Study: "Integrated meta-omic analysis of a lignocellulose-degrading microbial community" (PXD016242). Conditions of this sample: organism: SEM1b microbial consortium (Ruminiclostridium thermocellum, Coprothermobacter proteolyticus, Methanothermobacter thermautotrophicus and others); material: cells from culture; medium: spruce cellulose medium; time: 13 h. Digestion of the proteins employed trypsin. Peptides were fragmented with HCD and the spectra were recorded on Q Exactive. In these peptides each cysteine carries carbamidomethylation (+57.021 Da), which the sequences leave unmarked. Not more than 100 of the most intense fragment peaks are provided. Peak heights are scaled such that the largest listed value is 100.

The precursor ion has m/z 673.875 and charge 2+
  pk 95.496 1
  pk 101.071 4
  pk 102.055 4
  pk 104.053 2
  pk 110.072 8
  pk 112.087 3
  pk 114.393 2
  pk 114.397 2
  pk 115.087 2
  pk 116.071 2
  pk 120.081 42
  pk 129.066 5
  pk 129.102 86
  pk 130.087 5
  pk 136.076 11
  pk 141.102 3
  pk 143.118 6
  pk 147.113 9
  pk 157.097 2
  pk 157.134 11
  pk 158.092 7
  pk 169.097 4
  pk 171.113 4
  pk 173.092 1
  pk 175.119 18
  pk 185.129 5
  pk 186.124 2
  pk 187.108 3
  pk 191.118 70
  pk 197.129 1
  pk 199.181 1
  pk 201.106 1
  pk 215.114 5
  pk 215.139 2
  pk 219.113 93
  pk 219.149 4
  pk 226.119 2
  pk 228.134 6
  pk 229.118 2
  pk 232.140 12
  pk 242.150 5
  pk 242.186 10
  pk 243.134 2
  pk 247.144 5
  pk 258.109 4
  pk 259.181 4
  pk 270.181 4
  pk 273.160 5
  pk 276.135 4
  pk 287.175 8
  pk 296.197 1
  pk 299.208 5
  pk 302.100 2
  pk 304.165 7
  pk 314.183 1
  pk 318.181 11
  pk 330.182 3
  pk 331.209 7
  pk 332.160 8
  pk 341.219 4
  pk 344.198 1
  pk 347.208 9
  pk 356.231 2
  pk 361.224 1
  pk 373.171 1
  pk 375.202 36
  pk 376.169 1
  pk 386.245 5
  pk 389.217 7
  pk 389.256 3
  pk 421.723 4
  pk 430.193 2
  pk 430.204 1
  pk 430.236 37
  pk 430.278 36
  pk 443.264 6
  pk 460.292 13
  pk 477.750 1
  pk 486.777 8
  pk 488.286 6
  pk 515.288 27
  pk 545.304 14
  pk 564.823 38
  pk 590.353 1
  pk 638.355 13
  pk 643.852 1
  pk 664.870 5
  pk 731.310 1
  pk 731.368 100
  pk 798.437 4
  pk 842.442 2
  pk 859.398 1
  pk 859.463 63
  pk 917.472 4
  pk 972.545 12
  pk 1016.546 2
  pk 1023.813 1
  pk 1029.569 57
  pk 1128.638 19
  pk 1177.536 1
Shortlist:
1) AFVGLKGEDVVGR [almost certain, 99%]
Modified residues: none
Theoretical neutral mass: 1345.7354 Da
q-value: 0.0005
Source protein: Ion-translocating oxidoreductase complex subunit G (rnfG, A3DI55)
Position in protein: 77-89
Taxon: Acetivibrio thermocellus
Order not shown by the fragments: G7-E8
Peak labels: 102.055 imm(E), 112.087 imm(R-NH3), 120.081 imm(F), 129.102 int(VG-CO), 143.118 int(GL-CO), 157.097 int(VG), 158.092 y(1)-NH3, 171.113 int(GL), 175.119 y(1), 186.124 int(KG), 191.118 a(2), 215.114 y(2)-NH3, 219.113 b(2), 219.149 int(FV-CO), 232.140 y(2), 242.186 int(LK), 247.144 int(FV), 270.181 int(VGL), 299.208 int(GLK), 302.100 int(GED), 304.165 int(FVG), 314.183 y(3)-NH3, 318.181 b(3), 331.209 y(3), 347.208 a(4), 356.231 int(GLKG), 375.202 b(4), 421.723 y(8)-NH3++, 430.193 int(KGED), 430.236 y(8)++, 430.278 y(4), 460.292 a(5), 486.777 y(9)++, 488.286 b(5), 515.288 y(10)++, 545.304 y(5), 564.823 y(11)++, 638.355 y(12)++, 664.870 precursor-H2O++, 731.368 y(7), 842.442 y(8)-NH3, 859.463 y(8), 917.472 b(9), 972.545 y(9), 1016.546 b(10), 1029.569 y(10), 1128.638 y(11)